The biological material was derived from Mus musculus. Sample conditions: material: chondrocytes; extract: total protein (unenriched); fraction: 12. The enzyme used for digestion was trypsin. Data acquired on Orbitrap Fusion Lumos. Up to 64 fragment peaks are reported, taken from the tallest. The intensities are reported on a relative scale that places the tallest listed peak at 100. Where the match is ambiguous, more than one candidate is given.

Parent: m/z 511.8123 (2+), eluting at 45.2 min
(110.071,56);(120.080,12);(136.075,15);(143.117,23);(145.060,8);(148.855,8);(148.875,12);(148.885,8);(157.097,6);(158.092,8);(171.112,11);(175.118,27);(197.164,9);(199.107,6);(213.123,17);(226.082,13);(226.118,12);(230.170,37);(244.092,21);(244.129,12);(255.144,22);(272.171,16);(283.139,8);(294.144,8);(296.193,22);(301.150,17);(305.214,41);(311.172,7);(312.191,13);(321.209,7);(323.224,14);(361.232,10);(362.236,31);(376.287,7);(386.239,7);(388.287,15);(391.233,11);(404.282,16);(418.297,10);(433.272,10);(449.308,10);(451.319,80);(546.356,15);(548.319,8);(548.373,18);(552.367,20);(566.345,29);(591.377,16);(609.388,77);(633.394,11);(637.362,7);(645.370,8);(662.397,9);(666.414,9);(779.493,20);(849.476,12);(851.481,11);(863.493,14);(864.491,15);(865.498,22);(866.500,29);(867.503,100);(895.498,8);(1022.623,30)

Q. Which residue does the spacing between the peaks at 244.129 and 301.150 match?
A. The distance between the peaks is 57.021, which fits the residue mass of glycine (G), 57.021.

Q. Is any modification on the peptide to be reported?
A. Yes, as follows: a TMTpro tag on K8.

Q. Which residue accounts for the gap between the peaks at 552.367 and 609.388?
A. Observed 57.021, residue mass 57.021, matched to glycine (G).

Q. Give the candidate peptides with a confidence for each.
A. SGVGLGTK(tmtpro) (very high, 99%)

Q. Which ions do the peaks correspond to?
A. 451.319 = y1, 552.367 = y2, 609.388 = y3, 779.493 = y5, 145.060 = b2, 244.129 = b3, 301.150 = b4, 591.377 = y3-H2O, 226.118 = b3-H2O, 283.139 = b4-H2O, 305.214 = cleaved tag